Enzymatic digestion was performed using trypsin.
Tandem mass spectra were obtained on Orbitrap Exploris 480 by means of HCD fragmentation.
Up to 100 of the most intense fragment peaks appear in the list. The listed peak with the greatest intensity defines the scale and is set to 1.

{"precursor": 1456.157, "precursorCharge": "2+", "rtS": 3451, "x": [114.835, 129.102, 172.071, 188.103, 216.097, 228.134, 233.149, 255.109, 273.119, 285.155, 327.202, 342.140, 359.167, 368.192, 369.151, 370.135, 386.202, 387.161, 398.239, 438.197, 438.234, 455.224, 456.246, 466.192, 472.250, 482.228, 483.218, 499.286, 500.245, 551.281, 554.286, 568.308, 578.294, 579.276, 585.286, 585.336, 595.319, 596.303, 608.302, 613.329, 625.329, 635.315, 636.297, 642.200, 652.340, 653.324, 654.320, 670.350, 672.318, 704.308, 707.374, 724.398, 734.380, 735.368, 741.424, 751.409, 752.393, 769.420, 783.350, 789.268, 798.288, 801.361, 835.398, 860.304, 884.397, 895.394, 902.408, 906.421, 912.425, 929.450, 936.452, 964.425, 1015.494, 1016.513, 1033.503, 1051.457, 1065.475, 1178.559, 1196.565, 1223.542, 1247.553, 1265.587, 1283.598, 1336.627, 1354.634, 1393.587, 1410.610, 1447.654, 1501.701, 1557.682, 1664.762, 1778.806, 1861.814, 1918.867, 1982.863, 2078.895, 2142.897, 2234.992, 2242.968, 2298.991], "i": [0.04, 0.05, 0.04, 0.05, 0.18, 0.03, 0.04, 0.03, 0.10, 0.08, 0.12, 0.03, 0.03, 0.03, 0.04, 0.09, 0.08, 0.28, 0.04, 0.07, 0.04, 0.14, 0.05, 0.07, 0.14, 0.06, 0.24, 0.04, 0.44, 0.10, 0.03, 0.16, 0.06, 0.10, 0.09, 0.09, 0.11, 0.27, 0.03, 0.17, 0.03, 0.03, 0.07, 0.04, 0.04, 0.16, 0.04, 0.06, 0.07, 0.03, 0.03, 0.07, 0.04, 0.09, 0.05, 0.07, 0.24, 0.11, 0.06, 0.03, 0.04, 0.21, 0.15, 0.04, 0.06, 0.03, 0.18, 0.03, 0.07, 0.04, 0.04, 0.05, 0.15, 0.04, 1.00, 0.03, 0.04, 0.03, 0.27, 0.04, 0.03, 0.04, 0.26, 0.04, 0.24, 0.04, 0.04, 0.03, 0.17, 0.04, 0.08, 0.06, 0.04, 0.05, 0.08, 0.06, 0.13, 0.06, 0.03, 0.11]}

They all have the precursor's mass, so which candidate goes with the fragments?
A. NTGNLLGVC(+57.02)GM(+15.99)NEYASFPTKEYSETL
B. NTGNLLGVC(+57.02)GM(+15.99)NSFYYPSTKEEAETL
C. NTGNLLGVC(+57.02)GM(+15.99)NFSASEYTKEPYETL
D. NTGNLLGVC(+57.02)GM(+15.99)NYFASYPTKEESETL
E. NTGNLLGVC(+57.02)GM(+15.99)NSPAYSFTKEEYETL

D. Ion matches (b and y): 15 for A, 15 for B, 15 for C, 24 for D and 16 for E.

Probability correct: 0.99
What each peak is: y2 = 233.149; y7 = 835.398; y8 = 936.452; y9 = 1033.503; y10 = 1196.565; y11 = 1283.598; y12 = 1354.634; y13 = 1501.701; y14 = 1664.762; y15 = 1778.806; y17 = 1982.863; y18 = 2142.897; y20 = 2298.991; b2 = 216.097; b3 = 273.119; b4 = 387.161; b5 = 500.245; b6 = 613.329; b7 = 670.350; b8 = 769.420; b9 = 929.450; b12 = 1247.553; b13 = 1410.610; b14 = 1557.682; y9-18 = 1015.494; y10-18 = 1178.559; y11-18 = 1265.587; y12-18 = 1336.627; y17-64 = 1918.867; y18-64 = 2078.895; y20-64 = 2234.992; b3-18 = 255.109; b4-18 = 369.151; b4-17 = 370.135; b5-17 = 483.218; b6-18 = 595.319; b6-17 = 596.303; b7-18 = 652.340; b7-17 = 653.324; b8-18 = 751.409; b8-17 = 752.393; b9-17 = 912.425; b13-17 = 1393.587; b22-17^2+ = 1223.542; a2 = 188.103; a4 = 359.167; a5 = 472.250; a6 = 585.336; a8 = 741.424; p-17^2+ = 1447.654; int GN = 172.071; int NL = 228.134; int GNL = 285.155; int PTK = 327.202; int TGNL = 386.202; int GNLL = 398.239; int PTKE = 456.246; int PTKEE = 585.286; int PTKEES = 672.318